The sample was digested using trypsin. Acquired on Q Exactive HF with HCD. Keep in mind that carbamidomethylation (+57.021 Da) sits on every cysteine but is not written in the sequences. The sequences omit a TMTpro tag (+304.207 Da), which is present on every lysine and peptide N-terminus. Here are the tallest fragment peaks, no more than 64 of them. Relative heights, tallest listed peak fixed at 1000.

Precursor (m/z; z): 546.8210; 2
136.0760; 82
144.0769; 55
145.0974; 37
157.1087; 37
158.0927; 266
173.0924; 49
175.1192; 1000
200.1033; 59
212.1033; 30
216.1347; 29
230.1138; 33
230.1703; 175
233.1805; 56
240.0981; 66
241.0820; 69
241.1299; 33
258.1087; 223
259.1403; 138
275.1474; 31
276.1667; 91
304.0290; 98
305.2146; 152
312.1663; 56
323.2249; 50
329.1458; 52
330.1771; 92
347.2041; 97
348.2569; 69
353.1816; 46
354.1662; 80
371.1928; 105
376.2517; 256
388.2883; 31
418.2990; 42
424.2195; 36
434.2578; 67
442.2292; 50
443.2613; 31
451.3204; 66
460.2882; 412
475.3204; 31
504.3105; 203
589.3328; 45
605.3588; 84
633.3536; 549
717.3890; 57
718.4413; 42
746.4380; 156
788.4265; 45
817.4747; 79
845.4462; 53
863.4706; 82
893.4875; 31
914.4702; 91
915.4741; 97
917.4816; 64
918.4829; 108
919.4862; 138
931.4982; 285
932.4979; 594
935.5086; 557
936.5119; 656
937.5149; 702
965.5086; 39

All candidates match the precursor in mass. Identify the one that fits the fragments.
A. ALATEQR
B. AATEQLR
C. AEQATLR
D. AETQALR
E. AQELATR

E, which is AQELATR. Matched b and y ions per candidate: 3 for A, 3 for B, 5 for C, 3 for D and 11 for E.

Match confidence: secure
Peak identities: 175.1192 = y1 | 276.1667 = y2 | 347.2041 = y3 | 460.2882 = y4 | 589.3328 = y5 | 717.3890 = y6 | 376.2517 = b1 | 504.3105 = b2 | 633.3536 = b3 | 746.4380 = b4 | 817.4747 = b5 | 157.1087 = y1-H2O | 158.0927 = y1-NH3 | 259.1403 = y2-NH3 | 330.1771 = y3-NH3 | 443.2613 = y4-NH3 | 348.2569 = a1 | 605.3588 = a3 | 718.4413 = a4 | 353.1816 = internal QEL-H2O | 371.1928 = internal QEL | 442.2292 = internal QELA | 305.2146 = intact tag